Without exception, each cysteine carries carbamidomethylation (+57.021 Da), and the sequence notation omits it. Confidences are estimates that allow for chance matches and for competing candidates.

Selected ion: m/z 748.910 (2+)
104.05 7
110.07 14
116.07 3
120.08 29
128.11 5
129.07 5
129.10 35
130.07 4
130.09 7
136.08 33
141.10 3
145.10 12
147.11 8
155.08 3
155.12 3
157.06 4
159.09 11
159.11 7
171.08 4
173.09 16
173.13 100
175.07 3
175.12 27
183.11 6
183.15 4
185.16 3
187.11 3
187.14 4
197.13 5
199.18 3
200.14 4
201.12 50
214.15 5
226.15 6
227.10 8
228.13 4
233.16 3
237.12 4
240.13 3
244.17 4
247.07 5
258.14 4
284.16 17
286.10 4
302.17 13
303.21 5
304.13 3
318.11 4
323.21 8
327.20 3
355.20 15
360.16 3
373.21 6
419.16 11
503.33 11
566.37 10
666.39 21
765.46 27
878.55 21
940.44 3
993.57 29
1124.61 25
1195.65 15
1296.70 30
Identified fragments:
175.12	y1
303.21	y2
503.33	y4
666.39	y5
765.46	y6
878.55	y7
993.57	y8
1124.61	y9
1195.65	y10
1296.70	y11
201.12	b2
302.17	b3
373.21	b4
183.11	b2-H2O
284.16	b3-H2O
355.20	b4-H2O
173.13	a2
145.10	int TA-CO
155.08	int TA-H2O
173.09	int TA
247.07	int MD
304.13	int TAM
318.11	int AMD
360.16	int MDI
419.16	int TAMD
104.05	M immonium
136.08	Y immonium
Proposed peptides: {"TVTAMDIVYSLKR": 0.99}
Modified residues: none | Calculated monoisotopic mass: 1495.8069 Da | Backbone bonds with an ion: 10 of 12 | From protein: Histone H4 (PF3D7_1105000, Q8IIV2) | Protein's organism: Plasmodium falciparum | Measured neutral mass: 1495.805 Da

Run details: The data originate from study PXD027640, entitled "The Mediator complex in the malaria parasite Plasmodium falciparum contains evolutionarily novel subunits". Species sampled: Plasmodium falciparum 3D7. The proteins had been digested by trypsin. The mass spectrometer was Q Exactive.